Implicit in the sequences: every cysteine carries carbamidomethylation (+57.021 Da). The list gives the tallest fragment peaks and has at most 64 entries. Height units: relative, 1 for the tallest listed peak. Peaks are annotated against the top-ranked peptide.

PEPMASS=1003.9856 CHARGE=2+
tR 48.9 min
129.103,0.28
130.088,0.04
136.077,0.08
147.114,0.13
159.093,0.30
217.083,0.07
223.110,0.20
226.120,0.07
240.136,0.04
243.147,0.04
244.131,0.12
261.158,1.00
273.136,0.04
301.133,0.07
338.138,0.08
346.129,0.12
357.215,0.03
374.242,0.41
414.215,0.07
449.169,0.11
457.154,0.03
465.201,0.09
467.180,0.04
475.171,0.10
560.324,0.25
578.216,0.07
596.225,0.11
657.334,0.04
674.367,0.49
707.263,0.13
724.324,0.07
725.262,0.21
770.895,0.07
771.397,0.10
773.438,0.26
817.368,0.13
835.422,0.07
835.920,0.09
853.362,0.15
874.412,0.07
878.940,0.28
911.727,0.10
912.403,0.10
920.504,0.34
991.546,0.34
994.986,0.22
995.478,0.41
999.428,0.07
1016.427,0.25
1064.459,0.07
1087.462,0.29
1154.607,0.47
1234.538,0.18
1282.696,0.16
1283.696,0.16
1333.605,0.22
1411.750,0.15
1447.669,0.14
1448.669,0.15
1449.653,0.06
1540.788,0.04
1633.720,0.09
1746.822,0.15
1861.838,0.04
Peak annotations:
y1 147.11
y2 261.16
y3 374.24
y4 560.32
y5 674.37
y6 773.44
y7 920.50
y8 991.55
y9 1154.61
y10 1282.70
y11 1411.75
y12 1540.79
y12(2+) 770.90
y13(2+) 835.42
y14(2+) 878.94
b3 338.14
b4 467.18
b5 596.23
b6 725.26
b7 853.36
b8 1016.43
b9 1087.46
b10 1234.54
b11 1333.61
b12(2+) 724.32
b13 1633.72
b13(2+) 817.37
b14 1746.82
y1-H2O 129.10
y1-NH3 130.09
y2-H2O 243.15
y2-NH3 244.13
y3-NH3 357.22
y5-NH3 657.33
b4-H2O 449.17
b5-H2O 578.22
b6-H2O 707.26
a2 223.11
prec-H2O(2+) 994.99
prec-NH3(2+) 995.48
internal-SE 217.08
internal-NW-CO 273.14
internal-NW 301.13
internal-SEE 346.13
internal-NWI 414.22
internal-SEEE 475.17
imm(Y) 136.08
imm(W) 159.09
y12(2+) iso1 771.40
y13(2+) iso1 835.92
y10 iso1 1283.70
Possible sequences: {"SYSEEEKYAFVNWINK": "very high"}
Modified residues: none | Theoretical neutral mass: 2005.9422 Da | Precursor mass error: +7.2 ppm | Share of listed intensity explained: 90% | Order not fixed by the main ion series: S1-Y2

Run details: The sample comes from Homo sapiens. The method of fragmentation was HCD.